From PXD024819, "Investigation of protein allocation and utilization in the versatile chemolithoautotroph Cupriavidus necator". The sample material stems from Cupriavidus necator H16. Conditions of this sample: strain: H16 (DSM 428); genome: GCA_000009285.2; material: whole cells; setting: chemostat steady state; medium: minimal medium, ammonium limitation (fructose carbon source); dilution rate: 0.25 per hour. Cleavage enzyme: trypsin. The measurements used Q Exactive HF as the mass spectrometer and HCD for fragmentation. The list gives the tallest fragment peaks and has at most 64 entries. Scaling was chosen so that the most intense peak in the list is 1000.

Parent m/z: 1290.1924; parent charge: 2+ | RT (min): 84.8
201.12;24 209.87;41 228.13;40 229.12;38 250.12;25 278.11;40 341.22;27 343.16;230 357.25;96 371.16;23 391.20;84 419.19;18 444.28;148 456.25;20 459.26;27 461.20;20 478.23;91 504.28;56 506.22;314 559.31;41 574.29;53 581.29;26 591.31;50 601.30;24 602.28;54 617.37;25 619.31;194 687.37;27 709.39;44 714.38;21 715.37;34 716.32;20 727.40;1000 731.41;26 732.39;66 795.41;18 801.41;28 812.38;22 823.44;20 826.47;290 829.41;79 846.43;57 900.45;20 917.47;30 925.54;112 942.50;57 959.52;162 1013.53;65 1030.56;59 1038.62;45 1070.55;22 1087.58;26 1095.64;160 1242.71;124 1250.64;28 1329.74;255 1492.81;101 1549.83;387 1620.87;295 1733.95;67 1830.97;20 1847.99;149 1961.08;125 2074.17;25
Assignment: DLNYIINLAGYSFGLVVPADSPIK
Confidence: very strong, 99%
Modified residues: none | Precursor mass error: +0.8 ppm | Cleavages seen: 19 of 23 | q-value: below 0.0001 | Protein match: UPF0065 protein in gbd 5'region (Q44018) | Species: Cupriavidus necator | Residues whose order the peaks leave open: D1-L2, P18-A19, P22-K24
Annotation: a2 (201.12), int. LN (228.13), b2 (229.12), int. NY-CO (250.12), int. NY (278.11), int. IIN (341.22), b3 (343.16), y3 (357.25), int. PADS (371.16), int. LNY (391.20), y4 (444.28), a4 (478.23), int. LNYI (504.28), b4 (506.22), y5 (559.31), int. PADSPI (581.29), a5 (591.31), b5-H2O (601.30), b5-NH3 (602.28), b5 (619.31), y7-H2O (709.39), b6-H2O (714.38), b6-NH3 (715.37), y7 (727.40), b6 (732.39), y8 (826.47), b7-NH3 (829.41), b7 (846.43), y9 (925.54), b8-NH3 (942.50), b8 (959.52), b9-NH3 (1013.53), b9 (1030.56), y10 (1038.62), b10-NH3 (1070.55), b10 (1087.58), y11 (1095.64), y12 (1242.71), b11 (1250.64), y13 (1329.74), y14 (1492.81), y15 (1549.83), y16 (1620.87), y17 (1733.95), y18-NH3 (1830.97), y18 (1847.99), y19 (1961.08), y20 (2074.17)